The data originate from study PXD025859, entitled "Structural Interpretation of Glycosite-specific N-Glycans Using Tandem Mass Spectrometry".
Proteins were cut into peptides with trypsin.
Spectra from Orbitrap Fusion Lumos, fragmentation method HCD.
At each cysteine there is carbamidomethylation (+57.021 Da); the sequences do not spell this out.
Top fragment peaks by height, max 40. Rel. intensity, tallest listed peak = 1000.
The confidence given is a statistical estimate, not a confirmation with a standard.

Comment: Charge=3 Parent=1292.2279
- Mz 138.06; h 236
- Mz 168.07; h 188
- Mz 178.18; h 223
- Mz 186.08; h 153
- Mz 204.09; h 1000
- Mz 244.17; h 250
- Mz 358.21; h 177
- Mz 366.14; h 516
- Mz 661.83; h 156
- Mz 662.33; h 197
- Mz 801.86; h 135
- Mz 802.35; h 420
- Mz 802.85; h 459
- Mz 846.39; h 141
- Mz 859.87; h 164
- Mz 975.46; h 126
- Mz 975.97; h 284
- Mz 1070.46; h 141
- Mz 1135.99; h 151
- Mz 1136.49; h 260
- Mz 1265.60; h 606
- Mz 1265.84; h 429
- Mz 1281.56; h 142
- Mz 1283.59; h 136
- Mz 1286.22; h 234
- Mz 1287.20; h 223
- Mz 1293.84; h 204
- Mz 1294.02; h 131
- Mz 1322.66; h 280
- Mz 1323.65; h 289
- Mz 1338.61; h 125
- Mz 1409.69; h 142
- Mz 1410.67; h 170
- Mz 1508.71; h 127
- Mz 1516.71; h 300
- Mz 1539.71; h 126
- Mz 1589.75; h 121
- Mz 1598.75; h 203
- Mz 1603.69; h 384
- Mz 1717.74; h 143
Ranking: {"HDFIGEFTSTFQEMQEGTANPGQEMQWDCIN[Deamidated]PK via the M+1 peak": "15%", "HDFIGEFTSTFQ[Deamidated]EMQEGTANPGQEMQ[Deamidated]WDCINPK": "10%", "HDFIGEFTSTFQ[Deamidated]EMQEGTANPGQ[Deamidated]EMQWDCINPK": "10%", "HDFIGEFTSTFQEMQ[Deamidated]EGTANPGQEMQ[Deamidated]WDCINPK": "10%"}
Measured neutral mass: 3873.662 Da (M+1 peak)
Matched peaks (best match):
| m/z | ion |
|---|---|
| 244.17 | y2 |
| 802.35 | y13++ |
| 802.85 | y13++ isotope |
| 1070.46 | b19-NH3++ |
| 1135.99 | b20++ |
| 1136.49 | b20++ isotope |
| 1286.22 | parent-NH3+++ |
| 1603.69 | y13 |
| 1717.74 | y14 |